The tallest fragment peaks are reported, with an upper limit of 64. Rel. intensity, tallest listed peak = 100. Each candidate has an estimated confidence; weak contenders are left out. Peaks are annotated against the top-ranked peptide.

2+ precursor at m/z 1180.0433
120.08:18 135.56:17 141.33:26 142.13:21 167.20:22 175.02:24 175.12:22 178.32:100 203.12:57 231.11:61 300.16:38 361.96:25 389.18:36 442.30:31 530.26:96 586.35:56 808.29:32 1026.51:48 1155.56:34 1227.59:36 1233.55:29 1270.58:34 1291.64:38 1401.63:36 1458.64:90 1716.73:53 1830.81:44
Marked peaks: 203.12: a2, 231.11: b2, 300.16: internal-VAE, 442.30: y4, 530.26: b5, 586.35: y6, 1026.51: y9, 1155.56: y10, 1270.58: y11, 1401.63: y12, 1458.64: y13, 1716.73: y15
Ranking:
1) MVVAEIEEGMDEYNYSGPVVK (99%)
Formula: C103H159N23O36S2; Calculated monoisotopic mass: 2358.0760 Da; Precursor error: -1.7 ppm; Order not shown by the fragments: M1-V2, V3-E5, Y13-Y15, S16-G17, P18-K21

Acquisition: Enzymatic digestion was performed using trypsin. MS instrument: LTQ Orbitrap Elite | fragmentation: HCD.